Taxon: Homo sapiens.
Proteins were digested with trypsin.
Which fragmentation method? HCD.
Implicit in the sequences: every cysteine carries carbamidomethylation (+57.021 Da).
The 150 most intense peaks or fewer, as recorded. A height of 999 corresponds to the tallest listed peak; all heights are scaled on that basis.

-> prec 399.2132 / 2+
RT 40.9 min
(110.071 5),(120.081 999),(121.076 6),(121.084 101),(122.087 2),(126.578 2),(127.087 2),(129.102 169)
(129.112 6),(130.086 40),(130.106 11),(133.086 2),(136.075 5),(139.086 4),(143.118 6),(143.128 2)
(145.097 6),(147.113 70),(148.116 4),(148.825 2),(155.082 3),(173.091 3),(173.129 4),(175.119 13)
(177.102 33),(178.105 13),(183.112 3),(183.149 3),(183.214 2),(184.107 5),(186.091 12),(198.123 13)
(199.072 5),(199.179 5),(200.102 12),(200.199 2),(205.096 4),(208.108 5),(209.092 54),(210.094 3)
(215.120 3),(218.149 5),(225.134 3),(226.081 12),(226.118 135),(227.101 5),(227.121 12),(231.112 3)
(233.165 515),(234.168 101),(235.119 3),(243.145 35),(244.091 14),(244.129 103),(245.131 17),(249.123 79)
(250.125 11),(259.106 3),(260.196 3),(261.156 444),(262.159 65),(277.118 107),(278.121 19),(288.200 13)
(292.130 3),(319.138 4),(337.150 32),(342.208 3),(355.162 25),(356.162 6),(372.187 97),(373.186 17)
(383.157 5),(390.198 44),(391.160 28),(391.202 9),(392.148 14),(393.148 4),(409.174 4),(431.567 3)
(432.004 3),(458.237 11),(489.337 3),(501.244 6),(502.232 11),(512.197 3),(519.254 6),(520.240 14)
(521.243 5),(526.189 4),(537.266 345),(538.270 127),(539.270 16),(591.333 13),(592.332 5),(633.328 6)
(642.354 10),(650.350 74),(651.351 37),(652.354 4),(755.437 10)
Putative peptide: FLFENK (confidence 0.90); FIFENK (confidence 0.10)
These differ only by I and L, which have the same mass.
Neutral mass: 796.412 Da
Stretches of unproven order: none
Peak assignments, assuming the first: 120.08 = Imm-F | 121.08 = Imm-F iso1 | 122.09 = Imm-F iso2 | 129.10 = y1-H2O | 130.09 = y1-NH3 | 130.11 = y1-H2O iso1 | 147.11 = y1 | 148.12 = y1 iso1 | 226.08 = int. EN-H2O | 233.17 = a2 | 234.17 = a2 iso1 | 243.15 = y2-H2O | 244.09 = int. EN | 244.13 = y2-NH3 | 245.13 = y2-NH3 iso1 | 249.12 = int. FE-CO | 250.13 = int. FE-CO iso1 | 259.11 = int. FE-H2O | 261.16 = b2 | 262.16 = b2 iso1 | 277.12 = int. FE | 278.12 = int. FE iso1 | 372.19 = y3-H2O | 390.20 = y3 | 391.16 = int. FEN | 391.20 = y3 iso1 | 519.25 = b4-H2O | 520.24 = y4-NH3 | 521.24 = y4-NH3 iso1 | 537.27 = b4 | 538.27 = b4 iso1 | 539.27 = b4 iso2 | 633.33 = y5-NH3 | 650.35 = y5 | 651.35 = y5 iso1 | 652.35 = y5 iso2